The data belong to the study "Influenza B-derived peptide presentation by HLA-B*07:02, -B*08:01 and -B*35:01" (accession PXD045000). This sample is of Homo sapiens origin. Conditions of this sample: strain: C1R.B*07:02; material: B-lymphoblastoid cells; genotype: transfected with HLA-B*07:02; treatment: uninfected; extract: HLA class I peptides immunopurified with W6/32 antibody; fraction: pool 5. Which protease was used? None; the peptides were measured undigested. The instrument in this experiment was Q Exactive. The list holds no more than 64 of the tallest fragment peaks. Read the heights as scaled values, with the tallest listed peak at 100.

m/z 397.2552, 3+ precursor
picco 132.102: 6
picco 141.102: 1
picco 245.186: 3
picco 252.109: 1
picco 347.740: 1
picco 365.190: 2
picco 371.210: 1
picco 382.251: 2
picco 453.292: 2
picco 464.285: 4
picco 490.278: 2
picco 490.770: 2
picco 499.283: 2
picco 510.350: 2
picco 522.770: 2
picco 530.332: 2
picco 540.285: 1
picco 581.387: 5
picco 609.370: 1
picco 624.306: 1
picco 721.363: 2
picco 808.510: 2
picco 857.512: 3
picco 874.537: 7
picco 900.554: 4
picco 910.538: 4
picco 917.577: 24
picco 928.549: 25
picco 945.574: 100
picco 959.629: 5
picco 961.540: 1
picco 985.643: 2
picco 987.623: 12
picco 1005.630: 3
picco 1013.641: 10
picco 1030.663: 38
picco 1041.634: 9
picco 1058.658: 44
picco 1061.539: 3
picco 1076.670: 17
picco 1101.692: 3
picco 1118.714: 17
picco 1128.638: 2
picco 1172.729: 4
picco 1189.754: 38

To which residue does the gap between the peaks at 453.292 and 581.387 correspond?
The residue mass of lysine (K) is 128.095, which matches the gap of 128.095.

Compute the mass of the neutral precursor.
Multiplying (m/z − 1.00728) by 3 gives a neutral mass of 1188.744 Da.

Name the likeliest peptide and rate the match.
APRKKLNHLL
Match confidence: confident

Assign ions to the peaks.
132.102 = y(1), 141.102 = a(2), 245.186 = y(2), 252.109 = NH internal, 347.740 = b(6)²⁺, 365.190 = LNH internal, 453.292 = b(4), 464.285 = b(8)-H2O²⁺, 510.350 = PRKK internal, 581.387 = b(5), 609.370 = y(5), 808.510 = b(7), 917.577 = a(8), 928.549 = b(8)-NH3, 945.574 = b(8), 1030.663 = a(9), 1041.634 = b(9)-NH3, 1058.658 = b(9), 1101.692 = y(9)-NH3, 1118.714 = y(9), 1189.754 = p